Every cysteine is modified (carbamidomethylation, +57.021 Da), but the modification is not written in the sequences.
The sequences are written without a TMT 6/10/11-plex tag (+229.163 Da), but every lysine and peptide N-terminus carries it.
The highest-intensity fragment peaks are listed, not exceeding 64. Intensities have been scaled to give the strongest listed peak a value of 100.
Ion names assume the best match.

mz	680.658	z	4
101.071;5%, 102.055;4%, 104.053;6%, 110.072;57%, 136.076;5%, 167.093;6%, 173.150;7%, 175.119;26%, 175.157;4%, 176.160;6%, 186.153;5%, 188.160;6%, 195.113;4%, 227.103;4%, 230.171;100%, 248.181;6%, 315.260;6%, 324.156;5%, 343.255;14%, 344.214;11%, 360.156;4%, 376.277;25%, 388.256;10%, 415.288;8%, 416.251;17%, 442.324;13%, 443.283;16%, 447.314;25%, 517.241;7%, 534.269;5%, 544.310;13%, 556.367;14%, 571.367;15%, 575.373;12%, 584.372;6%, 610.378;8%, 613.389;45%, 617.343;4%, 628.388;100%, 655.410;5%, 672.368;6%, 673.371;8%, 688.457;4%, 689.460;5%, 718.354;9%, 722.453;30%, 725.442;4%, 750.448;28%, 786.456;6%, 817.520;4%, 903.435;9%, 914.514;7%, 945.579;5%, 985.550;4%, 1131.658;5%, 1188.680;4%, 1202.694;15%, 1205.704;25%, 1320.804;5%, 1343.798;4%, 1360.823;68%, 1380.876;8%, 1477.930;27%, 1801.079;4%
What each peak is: 376.277 y1+ +K | 447.314 y2+ +A | 584.372 y3+ +H | 655.410 y4+ +A | 1380.876 y9+ | 1477.930 y10+ +P | 1801.079 y13+ +PPE | 343.255 b1+ +L | 442.324 b2+ +V | 571.367 b3+ +E | 628.388 b4+ +G | 725.442 b5+ +P | 610.378 b4-H2O+ | 315.260 a1+ | 324.156 int PPE | 556.367 int PKT | 102.055 imm E | 110.072 imm H | 230.171 tag ion
Call: LVEGPPPPPEPPKTAVAHAK
P(correct): 99%
Calculated mass: 2718.6041 Da
Backbone bonds with an ion: 12 of 19
Protein: Large ribosomal subunit protein uL22m (MRPL22, Q9NWU5)
Residues: 172-191
Species: Homo sapiens
Residues whose order the peaks leave open: P8-E10, P12-V16

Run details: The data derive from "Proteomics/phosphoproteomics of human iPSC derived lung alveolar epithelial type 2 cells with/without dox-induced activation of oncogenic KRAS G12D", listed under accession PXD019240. Sample species: Homo sapiens. The sample: strain: iPSC line with NKX2-1 GFP and SFTPC tdTomato reporters; material: iPSC-derived alveolar epithelial type 2 cells; genotype: doxycycline-inducible KRAS G12D in AAVS1; extract: whole proteome; tmt mix: doxycycline vs vehicle. Digestion of the proteins employed trypsin. Instrument = Q Exactive HF-X. The software merged each recognised isotope cluster into one peak at charge 1.